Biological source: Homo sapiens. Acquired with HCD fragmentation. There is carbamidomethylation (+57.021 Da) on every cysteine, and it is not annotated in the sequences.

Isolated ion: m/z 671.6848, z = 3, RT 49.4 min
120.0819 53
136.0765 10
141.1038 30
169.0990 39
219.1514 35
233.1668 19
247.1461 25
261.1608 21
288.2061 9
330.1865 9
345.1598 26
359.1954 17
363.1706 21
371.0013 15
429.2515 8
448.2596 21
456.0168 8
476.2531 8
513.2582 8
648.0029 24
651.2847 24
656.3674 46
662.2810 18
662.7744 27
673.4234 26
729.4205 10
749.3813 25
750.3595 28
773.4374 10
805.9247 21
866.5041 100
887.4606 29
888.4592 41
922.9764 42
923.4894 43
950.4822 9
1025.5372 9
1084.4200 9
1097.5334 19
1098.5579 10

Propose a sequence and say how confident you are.
APAYLIDLMHDKNNEIR - near certain

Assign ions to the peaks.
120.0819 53 n/a
136.0765 10 immonium Y
141.1038 30 a2
169.0990 39 b2
219.1514 35 n/a
233.1668 19 n/a
247.1461 25 n/a
261.1608 21 n/a
288.2061 9 y2
330.1865 9 n/a
345.1598 26 n/a
359.1954 17 n/a
363.1706 21 n/a
371.0013 15 n/a
429.2515 8 n/a
448.2596 21 n/a
456.0168 8 n/a
476.2531 8 n/a
513.2582 8 y8^2
648.0029 24 y16^3
651.2847 24 n/a
656.3674 46 n/a
662.2810 18 n/a
662.7744 27 n/a
673.4234 26 n/a
729.4205 10 n/a
749.3813 25 y12^2
750.3595 28 n/a
773.4374 10 y6
805.9247 21 y13^2
866.5041 100 n/a
887.4606 29 y14^2
888.4592 41 y7
922.9764 42 y15^2
923.4894 43 n/a
950.4822 9 n/a
1025.5372 9 y8
1084.4200 9 n/a
1097.5334 19 n/a
1098.5579 10 n/a